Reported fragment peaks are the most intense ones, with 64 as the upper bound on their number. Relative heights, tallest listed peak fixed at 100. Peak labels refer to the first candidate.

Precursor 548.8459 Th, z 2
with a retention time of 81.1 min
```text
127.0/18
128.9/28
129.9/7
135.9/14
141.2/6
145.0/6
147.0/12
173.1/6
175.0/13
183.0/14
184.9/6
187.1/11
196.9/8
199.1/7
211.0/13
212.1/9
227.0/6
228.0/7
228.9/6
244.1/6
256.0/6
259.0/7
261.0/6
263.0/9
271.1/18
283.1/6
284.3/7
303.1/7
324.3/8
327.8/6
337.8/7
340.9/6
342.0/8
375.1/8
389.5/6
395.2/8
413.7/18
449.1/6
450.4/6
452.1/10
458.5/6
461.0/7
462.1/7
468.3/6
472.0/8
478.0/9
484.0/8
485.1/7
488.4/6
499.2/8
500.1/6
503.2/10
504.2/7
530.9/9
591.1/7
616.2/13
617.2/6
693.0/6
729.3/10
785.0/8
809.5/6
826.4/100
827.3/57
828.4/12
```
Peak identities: 175.0 y1, 271.1 b2, 413.7 y7++, 826.4 y7, 827.3 y7 isotope
Likeliest peptide: [Acetyl]-DLIRGVLLR
Probability: 40%
Runners-up: KPKIIQQNK [25%]
The fragments do not clearly separate these candidates.
Measured neutral mass: 1095.677 Da

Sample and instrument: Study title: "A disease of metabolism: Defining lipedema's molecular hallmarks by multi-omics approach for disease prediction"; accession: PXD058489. Organism of origin: Homo sapiens. The sample: run type: fraction series; material: subcutaneous adipose tissue; fraction: gel slice 1. Proteins were cut into peptides with trypsin. Spectra were acquired on Orbitrap Fusion Lumos. Expect fragment mass errors of up to 0.5 m/z.